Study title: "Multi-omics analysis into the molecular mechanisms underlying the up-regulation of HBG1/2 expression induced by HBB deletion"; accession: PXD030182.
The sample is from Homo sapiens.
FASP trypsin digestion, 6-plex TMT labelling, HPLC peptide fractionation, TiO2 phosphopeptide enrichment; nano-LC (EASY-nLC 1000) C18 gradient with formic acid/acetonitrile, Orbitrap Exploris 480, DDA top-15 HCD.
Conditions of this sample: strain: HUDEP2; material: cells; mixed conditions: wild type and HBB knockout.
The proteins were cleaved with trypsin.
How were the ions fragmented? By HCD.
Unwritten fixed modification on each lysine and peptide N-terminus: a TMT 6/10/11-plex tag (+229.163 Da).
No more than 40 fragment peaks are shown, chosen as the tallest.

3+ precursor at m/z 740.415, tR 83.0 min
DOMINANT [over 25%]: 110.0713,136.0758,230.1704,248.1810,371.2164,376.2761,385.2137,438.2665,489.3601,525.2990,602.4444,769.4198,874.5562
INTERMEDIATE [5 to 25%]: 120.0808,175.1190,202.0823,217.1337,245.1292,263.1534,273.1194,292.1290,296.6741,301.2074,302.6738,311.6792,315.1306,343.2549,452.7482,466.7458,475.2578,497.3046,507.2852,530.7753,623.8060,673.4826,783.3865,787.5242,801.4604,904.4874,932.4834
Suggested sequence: AHSPFYQEGVSNALLK - 99%
Chemical formula: C96[13C]8H161N23[15N]2O28
Calculated monoisotopic mass: 2218.2152 Da
Bonds covered: 14 of 15
From protein: Ankyrin repeat and SOCS box protein 6 (ASB6, Q9NWX5)
Protein's organism: Homo sapiens
Order not fixed by the main ion series: E8-G9
Matched peaks: 230.1704 -> cleaved tag | 376.2761 -> y1 | 525.2990 -> b3 | 489.3601 -> y2 | 385.2137 -> b5²⁺ | 136.0758 -> Imm-Y | 110.0713 -> Imm-H | 769.4198 -> b5 | 602.4444 -> y3 | 438.2665 -> b2 | 874.5562 -> y6 | 932.4834 -> b6 | 673.4826 -> y4 | 120.0808 -> Imm-F | 507.2852 -> b3-H2O | 466.7458 -> b6²⁺ | 530.7753 -> b7²⁺ | 311.6792 -> b4²⁺ | 904.4874 -> a6 | 301.2074 -> b1 | 202.0823 -> SN internal | 787.5242 -> y5 | 623.8060 -> b9²⁺ | 217.1337 -> PF-CO internal | 273.1194 -> SNA internal | 315.1306 -> QEG internal | 263.1534 -> b3²⁺ | 497.3046 -> a3 | 245.1292 -> PF internal | 292.1290 -> YQ internal | 302.6738 -> b4-H2O²⁺